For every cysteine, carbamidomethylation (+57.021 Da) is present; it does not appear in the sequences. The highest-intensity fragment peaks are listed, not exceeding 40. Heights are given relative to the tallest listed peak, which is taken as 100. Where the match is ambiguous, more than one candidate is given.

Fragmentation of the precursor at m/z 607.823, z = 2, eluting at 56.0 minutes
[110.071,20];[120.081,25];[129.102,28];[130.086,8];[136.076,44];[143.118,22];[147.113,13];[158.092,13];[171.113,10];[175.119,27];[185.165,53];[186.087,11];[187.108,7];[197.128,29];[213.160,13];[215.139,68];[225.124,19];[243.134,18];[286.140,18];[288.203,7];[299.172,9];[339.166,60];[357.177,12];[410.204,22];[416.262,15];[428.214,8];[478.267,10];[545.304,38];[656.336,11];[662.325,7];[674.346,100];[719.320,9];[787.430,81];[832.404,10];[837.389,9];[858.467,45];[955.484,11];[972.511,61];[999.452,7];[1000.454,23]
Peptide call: ELNALEEQLR
Confidence in the match: confident, 99%
Formula: C51H87N15O19; Bonds covered: 8 of 9; Measured neutral mass: 1213.631 Da
Matched peaks: {"175.119": "y1", "288.203": "y2", "416.262": "y3", "545.304": "y4", "674.346": "y5", "787.430": "y6", "858.467": "y7", "972.511": "y8", "243.134": "b2", "357.177": "b3", "428.214": "b4", "158.092": "y1-NH3", "656.336": "y5-H2O", "955.484": "y8-NH3", "225.124": "b2-H2O", "339.166": "b3-H2O", "410.204": "b4-H2O", "215.139": "a2", "186.087": "internal NA", "299.172": "internal LNA"}

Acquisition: For digestion, trypsin was used. These are HCD spectra acquired on Orbitrap Exploris 480.